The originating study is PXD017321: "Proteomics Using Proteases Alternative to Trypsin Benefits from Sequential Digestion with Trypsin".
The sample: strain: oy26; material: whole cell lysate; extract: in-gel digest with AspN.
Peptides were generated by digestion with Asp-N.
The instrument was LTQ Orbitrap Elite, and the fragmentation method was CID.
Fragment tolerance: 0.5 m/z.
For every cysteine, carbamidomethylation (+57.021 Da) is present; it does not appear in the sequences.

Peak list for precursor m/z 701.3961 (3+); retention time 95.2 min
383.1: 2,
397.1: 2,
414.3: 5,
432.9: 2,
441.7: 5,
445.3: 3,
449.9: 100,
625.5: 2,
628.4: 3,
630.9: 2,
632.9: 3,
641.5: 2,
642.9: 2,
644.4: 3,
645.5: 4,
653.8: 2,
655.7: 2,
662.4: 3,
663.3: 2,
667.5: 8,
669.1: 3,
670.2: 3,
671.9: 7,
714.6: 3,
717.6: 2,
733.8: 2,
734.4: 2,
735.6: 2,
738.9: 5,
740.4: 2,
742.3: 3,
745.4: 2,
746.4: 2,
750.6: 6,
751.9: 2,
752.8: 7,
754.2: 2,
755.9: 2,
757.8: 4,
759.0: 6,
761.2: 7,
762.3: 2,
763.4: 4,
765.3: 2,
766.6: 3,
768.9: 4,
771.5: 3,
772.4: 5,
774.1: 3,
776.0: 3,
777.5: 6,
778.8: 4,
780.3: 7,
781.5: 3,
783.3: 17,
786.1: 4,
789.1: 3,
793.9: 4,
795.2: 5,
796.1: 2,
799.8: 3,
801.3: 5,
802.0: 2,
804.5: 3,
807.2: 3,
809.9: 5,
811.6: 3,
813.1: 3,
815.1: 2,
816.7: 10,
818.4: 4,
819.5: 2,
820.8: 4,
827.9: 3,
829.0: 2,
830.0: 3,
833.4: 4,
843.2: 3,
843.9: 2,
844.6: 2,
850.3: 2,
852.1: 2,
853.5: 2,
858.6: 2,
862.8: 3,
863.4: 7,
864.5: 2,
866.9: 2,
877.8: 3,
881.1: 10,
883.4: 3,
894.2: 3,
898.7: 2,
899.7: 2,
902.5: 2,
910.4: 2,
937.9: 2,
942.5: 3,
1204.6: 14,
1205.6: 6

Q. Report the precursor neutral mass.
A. Result 2101.166 Da; calc: (m/z − 1.00728) × 3.

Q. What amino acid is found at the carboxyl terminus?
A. A, alanine.

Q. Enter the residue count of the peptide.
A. Residue count: 18.

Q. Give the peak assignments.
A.
y6	645.5
y8^2+	449.9
y14^2+	816.7
y15^2+	881.1
b8	942.5
b10	1204.6
y7-H2O	783.3
b10 isotope	1205.6

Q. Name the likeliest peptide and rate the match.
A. DLLEKMLVFDPRKRISAA
Reliability: very high

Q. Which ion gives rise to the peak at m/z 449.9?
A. m/z 449.9 represents y8^2+, namely the last 8 residues (PRKRISAA), charge 2+.